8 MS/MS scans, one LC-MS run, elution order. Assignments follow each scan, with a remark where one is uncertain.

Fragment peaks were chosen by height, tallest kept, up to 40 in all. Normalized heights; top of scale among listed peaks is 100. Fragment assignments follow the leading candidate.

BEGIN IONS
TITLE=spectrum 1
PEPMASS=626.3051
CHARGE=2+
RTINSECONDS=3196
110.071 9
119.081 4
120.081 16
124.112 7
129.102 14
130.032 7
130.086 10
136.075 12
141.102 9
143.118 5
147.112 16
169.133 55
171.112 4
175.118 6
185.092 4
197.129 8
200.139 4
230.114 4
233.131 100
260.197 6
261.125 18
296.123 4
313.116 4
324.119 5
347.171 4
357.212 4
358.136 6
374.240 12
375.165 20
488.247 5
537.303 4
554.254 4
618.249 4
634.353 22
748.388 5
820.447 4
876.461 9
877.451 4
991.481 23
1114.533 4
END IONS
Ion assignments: 147.112 [y1 +K], 260.197 [y2 +I], 374.240 [y3 +N], 537.303 [y4 +Y], 634.353 [y5 +P], 748.388 [y6 +N], 876.461 [y8 +GA], 991.481 [y9 +N(+0.98)], 261.125 [b2 +M(+15.99)L], 618.249 [b6], 129.102 [y1-H2O], 130.086 [y1-NH3], 357.212 [y3-NH3], 197.129 [b2-CH4SO], 358.136 [b3-H2O], 554.254 [b6-CH4SO], 233.131 [a2], 375.165 [internal NPY], 488.247 [internal PYNI], 136.075 [immonium Y]
Interpretation: M(+15.99)LN(+0.98)GANPYNIK
Chance of being right: 0.90
PTMs: oxidation on M1 and deamidation on N3
Formula: C54H86N14O18S
Theoretical neutral mass: 1250.5965 Da
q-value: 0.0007
Precursor neutral mass: 1250.596 Da
Residues the ladder does not order: M1-L2, G4-A5

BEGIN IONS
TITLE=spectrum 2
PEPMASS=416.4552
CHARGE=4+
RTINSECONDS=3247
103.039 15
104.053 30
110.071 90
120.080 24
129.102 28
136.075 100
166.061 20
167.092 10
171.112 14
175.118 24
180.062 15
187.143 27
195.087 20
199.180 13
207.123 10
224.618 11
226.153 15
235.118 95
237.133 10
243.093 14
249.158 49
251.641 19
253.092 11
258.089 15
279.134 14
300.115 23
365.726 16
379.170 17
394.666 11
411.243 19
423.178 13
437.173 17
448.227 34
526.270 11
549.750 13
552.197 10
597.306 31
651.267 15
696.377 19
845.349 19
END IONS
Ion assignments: no ion series assigned
Interpretation: no peptide assigned
Precursor neutral mass: 1661.792 Da

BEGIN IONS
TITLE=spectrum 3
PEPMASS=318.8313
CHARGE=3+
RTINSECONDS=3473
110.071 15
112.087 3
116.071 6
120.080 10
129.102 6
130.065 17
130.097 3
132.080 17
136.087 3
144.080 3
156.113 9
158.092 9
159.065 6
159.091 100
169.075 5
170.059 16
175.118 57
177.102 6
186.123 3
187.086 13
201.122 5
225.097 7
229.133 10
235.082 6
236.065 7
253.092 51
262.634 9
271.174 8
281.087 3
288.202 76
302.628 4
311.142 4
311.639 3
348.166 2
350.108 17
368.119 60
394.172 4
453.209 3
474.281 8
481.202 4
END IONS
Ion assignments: 175.118 [y1 +R], 288.202 [y2 +I], 474.281 [y3 +W], 253.092 [b2 +DH], 368.119 [b3 +D], 481.202 [b4 +I], 158.092 [y1-NH3], 271.174 [y2-NH3], 229.133 [y3-NH3 2+], 235.082 [b2-H2O], 350.108 [b3-H2O], 225.097 [a2], 453.209 [a4], 110.071 [immonium H], 112.087 [immonium R-NH3], 159.091 [immonium W]
Interpretation: DHDIWIR
Chance of being right: 0.98
PTMs: none
Formula: C43H63N13O12
Theoretical neutral mass: 953.4719 Da
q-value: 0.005
Precursor neutral mass: 953.472 Da
Residues the ladder does not order: D1-H2

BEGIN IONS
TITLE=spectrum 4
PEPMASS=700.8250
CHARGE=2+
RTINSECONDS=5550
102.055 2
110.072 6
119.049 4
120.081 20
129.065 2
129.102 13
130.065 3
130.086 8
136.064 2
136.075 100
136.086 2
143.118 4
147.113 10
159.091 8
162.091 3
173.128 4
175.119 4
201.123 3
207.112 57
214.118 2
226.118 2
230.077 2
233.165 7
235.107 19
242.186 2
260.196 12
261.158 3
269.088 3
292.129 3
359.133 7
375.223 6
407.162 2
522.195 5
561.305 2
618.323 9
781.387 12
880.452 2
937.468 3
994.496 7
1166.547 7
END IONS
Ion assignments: 147.113 [y1 +K], 260.196 [y2 +L], 375.223 [y3 +D], 561.305 [y4 +W], 618.323 [y5 +G], 781.387 [y6 +Y], 880.452 [y7 +V], 937.468 [y8 +G], 994.496 [y9 +G], 1166.547 [y11 +GN(+0.98)], 235.107 [b2 +YA], 292.129 [b3 +G], 129.102 [y1-H2O], 130.086 [y1-NH3], 242.186 [y2-H2O], 207.112 [a2], 129.065 [internal AG], 214.118 [internal GGV], 230.077 [internal GN(+0.98)G], 359.133 [internal GWD], 522.195 [internal YGWD], 136.075 [immonium Y], 159.091 [immonium W]
Interpretation: YAGN(+0.98)GGVYGWDLK
Chance of being right: 0.99
PTMs: deamidation on N4
Formula: C65H89N15O20
Theoretical neutral mass: 1399.6408 Da
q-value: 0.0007
Precursor neutral mass: 1399.635 Da
Residues the ladder does not order: Y1-A2

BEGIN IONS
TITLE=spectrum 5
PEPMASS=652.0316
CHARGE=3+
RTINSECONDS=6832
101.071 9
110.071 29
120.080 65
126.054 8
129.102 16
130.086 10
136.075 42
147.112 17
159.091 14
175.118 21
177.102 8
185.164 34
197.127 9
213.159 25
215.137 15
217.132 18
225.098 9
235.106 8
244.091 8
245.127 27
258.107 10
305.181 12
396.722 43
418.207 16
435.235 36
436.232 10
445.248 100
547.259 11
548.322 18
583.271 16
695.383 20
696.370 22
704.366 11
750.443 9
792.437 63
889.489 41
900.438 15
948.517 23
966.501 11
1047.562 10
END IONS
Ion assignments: 147.112 [y1 +K], 948.517 [y16 2+], 792.437 [b7], 396.722 [b7 2+], 889.489 [b8 +P], 445.248 [b8 2+], 129.102 [y1-H2O], 130.086 [y1-NH3], 101.071 [immonium Q], 110.071 [immonium H], 120.080 [immonium F]
Interpretation: GIRAHKEPEAQSEFLLK selected as M+1
Chance of being right: 0.30
Precursor neutral mass: 1953.073 Da (M+1 peak)

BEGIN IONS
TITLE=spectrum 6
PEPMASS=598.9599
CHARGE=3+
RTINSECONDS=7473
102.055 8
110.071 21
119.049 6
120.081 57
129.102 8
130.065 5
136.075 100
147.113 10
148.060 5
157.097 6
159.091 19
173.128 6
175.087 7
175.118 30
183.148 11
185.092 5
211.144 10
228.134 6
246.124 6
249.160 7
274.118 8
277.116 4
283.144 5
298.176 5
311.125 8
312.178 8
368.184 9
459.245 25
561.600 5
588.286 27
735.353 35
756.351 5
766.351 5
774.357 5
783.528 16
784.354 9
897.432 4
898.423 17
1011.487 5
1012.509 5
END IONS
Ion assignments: 175.118 [y1 +R], 312.178 [y2 +H], 459.245 [y3 +F], 588.286 [y4 +E], 735.353 [y5 +F], 368.184 [y5 2+], 898.423 [y6 +Y], 1011.487 [y7 +L], 211.144 [b2 +LP], 784.354 [b7], 897.432 [b8 +L], 766.351 [b7-H2O], 183.148 [a2], 246.124 [internal AW(+15.99)-CO], 274.118 [internal AW(+15.99)], 277.116 [internal FE], 102.055 [immonium E], 110.071 [immonium H], 120.081 [immonium F], 136.075 [immonium Y], 159.091 [immonium W]
Interpretation: LPAW(+15.99)NGELYFEFHR
Chance of being right: 0.50
Lower-ranked matches: LP(+15.99)AWNGELYFEFHR (prob. 0.15)
Too few site-determining ions to place the modification firmly.
Precursor neutral mass: 1793.858 Da

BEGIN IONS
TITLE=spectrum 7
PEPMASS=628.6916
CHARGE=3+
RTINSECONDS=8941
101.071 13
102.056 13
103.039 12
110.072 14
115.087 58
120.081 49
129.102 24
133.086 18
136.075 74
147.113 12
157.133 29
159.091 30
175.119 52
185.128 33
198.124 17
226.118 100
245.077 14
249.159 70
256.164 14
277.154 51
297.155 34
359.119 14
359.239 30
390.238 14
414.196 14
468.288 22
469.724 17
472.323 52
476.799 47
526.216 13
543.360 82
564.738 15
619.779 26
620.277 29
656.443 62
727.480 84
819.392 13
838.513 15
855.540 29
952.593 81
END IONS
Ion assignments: 175.119 [y1 +R], 359.239 [y3 +AI], 472.323 [y4 +L], 543.360 [y5 +A], 656.443 [y6 +L], 727.480 [y7 +A], 855.540 [y8 +Q], 952.593 [y9 +P], 476.799 [y9 2+], 277.154 [b2 +IY], 390.238 [b3 +L], 819.392 [b7], 838.513 [y8-NH3], 468.288 [y9-NH3 2+], 249.159 [a2], 157.133 [internal LA-CO], 185.128 [internal LA], 198.124 [internal PQ-CO], 226.118 [internal PQ], 256.164 [internal ALA], 297.155 [internal PQA], 359.119 [internal N(+0.98)NE], 414.196 [internal LAN(+0.98)N], 101.071 [immonium Q], 102.056 [immonium E], 136.075 [immonium Y]
Interpretation: IYLAN(+0.98)NELPQALALAIR
Chance of being right: 0.50
Lower-ranked matches: IYLANN(+0.98)ELPQALALAIR (prob. 0.45)
Too few site-determining ions to place the modification firmly.
Precursor neutral mass: 1883.053 Da

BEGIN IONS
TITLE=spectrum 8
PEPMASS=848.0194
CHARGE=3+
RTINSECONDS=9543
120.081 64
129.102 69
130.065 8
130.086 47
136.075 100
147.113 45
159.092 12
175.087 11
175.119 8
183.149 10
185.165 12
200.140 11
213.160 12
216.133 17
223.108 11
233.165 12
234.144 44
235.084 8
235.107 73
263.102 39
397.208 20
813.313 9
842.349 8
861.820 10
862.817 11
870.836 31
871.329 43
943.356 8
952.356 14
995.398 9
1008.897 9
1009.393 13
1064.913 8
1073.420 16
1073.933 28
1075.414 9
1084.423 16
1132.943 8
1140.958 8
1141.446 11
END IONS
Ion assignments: 147.113 [y1 +K], 234.144 [y2 +S], 397.208 [y3 +Y], 263.102 [b2 +DF], 870.836 [b14 2+], 952.356 [b15 2+ +Y], 1008.897 [b16 2+ +L], 1073.420 [b17 2+ +E], 129.102 [y1-H2O], 130.086 [y1-NH3], 216.133 [y2-H2O], 995.398 [y16-NH3 2+], 1075.414 [y17-NH3 2+], 861.820 [b14-H2O 2+], 943.356 [b15-H2O 2+], 1064.913 [b17-NH3 2+], 235.107 [a2], 842.349 [p-NH3 3+], 120.081 [immonium F], 136.075 [immonium Y], 159.092 [immonium W], 1009.393 [b16 2+ isotope]
Interpretation: DFIC(+57.02)NWLGNHGWSDYLEYSK with a calcium ion in place of two protons (+37.947 Da); the site is not settled
Chance of being right: 0.40
Precursor neutral mass: 2541.036 Da

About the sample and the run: This sample is of Saccharomycopsis capsularis origin. Sample conditions: strain: NRRL Y-17639; genotype: tRNA-Leu(CAG) deletion; material: cells; medium: YPD agar; time: 3 days vegetative growth. The protease used was trypsin. Spectra from Q Exactive, fragmentation method HCD.